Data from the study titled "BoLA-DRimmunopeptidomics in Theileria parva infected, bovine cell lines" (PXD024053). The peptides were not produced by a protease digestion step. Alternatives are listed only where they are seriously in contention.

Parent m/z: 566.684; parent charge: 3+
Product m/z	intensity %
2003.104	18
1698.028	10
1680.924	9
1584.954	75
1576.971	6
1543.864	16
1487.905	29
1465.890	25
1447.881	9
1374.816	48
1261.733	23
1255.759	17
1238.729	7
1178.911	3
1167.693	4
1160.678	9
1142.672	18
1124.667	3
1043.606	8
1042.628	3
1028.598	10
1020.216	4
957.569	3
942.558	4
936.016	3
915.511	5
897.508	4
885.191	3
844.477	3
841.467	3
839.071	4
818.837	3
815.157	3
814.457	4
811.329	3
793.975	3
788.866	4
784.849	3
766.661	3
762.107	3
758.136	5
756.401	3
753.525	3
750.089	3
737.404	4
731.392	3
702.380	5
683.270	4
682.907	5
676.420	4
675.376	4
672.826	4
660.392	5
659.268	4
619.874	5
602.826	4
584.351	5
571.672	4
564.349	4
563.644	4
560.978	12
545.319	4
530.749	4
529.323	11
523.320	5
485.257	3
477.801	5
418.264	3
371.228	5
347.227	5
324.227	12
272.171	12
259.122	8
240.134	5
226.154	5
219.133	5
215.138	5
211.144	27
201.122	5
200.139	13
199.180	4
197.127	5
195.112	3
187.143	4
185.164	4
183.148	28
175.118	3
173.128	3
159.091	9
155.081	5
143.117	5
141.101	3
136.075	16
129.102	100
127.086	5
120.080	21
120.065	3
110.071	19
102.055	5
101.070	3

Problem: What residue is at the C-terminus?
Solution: Threonine, i.e. T.

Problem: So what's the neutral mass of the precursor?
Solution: Mass (neutral) 1697.030 Da, computed as (m/z − 1.00728) × 3.

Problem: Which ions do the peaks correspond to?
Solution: 102.06 -> y1-18, 120.07 -> y1, 183.15 -> a2, 201.12 -> y2-18, 211.14 -> b2, 219.13 -> y2, 324.23 -> b3, 347.23 -> y3, 418.26 -> y4, 584.35 -> b11^2, 660.39 -> y6, 1142.67 -> y11-18, 1160.68 -> y11, 1167.69 -> b11, 1261.73 -> y12, 1374.82 -> y13, 1487.91 -> y14, 1584.95 -> y15, 1698.03 -> precursor

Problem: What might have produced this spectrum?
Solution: IPIITSAKTLELAKVT
Assignment confidence: 0.99
Other possibilities: none

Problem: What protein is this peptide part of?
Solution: Microfibril-associated glycoprotein 3 (MFAP3, Q28103), residues 19 to 34; the same sequence is also encoded elsewhere (other genes: 1).

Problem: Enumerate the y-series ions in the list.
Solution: y1, y2, y3, y4, y6, y11, y12, y13, y14 and y15.

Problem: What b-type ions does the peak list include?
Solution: b2, b3 and b11.

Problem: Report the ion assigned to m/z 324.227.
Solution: It is b3 at m/z 324.227: the first 3 residues (IPI), charge 1+.